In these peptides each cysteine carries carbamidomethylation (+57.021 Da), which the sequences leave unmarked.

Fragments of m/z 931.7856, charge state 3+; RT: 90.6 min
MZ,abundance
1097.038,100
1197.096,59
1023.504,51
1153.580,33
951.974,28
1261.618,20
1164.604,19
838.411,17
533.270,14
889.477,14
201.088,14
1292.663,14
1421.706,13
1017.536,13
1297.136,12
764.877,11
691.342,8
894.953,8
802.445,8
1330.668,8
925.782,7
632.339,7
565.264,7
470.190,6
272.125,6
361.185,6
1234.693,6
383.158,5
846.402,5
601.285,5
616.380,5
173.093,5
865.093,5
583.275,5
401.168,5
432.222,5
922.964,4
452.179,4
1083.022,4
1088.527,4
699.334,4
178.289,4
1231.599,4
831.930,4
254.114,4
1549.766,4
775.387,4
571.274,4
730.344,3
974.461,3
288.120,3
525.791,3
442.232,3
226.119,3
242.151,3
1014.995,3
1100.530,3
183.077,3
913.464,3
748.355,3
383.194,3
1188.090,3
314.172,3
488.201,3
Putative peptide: EAAESLFE(me)NLFFSEDRYDLSAVGR(me) [more likely than not] or EAAESLFE(me)NLFFSEDR(me)YDLSAVGR [less likely] or EAAESLFE(me)NLFFSEDRYD(me)LSAVGR [less likely]
Localization is not certain.
Protein's organism: Escherichia coli
Fragment assignments, taking the likeliest candidate:
| m/z | ion |
|---|---|
| 616.380 | y6 |
| 525.791 | y9 2+ |
| 691.342 | y12 2+ |
| 764.877 | y13 2+ |
| 838.411 | y14 2+ |
| 894.953 | y15 2+ |
| 951.974 | y16 2+ |
| 1023.504 | y17 2+ |
| 1097.038 | y18 2+ |
| 1153.580 | y19 2+ |
| 1197.096 | y20 2+ |
| 1261.618 | y21 2+ |
| 1297.136 | y22 2+ |
| 865.093 | y22 3+ |
| 201.088 | b2 |
| 272.125 | b3 |
| 401.168 | b4 |
| 488.201 | b5 |
| 601.285 | b6 |
| 748.355 | b7 |
| 1014.995 | y17-NH3 2+ |
| 1088.527 | y18-NH3 2+ |
| 1188.090 | y20-H2O 2+ |
| 183.077 | b2-H2O |
| 254.114 | b3-H2O |
| 383.158 | b4-H2O |
| 470.190 | b5-H2O |
| 583.275 | b6-H2O |
| 730.344 | b7-H2O |
| 1100.530 | b10-H2O |
| 173.093 | a2 |
| 925.782 | p-H2O 3+ |
| 288.120 | internal-AES |

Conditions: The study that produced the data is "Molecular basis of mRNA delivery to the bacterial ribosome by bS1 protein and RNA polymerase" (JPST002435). The sample derives from Escherichia coli. Proteolysis was carried out with trypsin. Fragmentation was carried out by HCD, with Orbitrap Fusion Lumos as the instrument.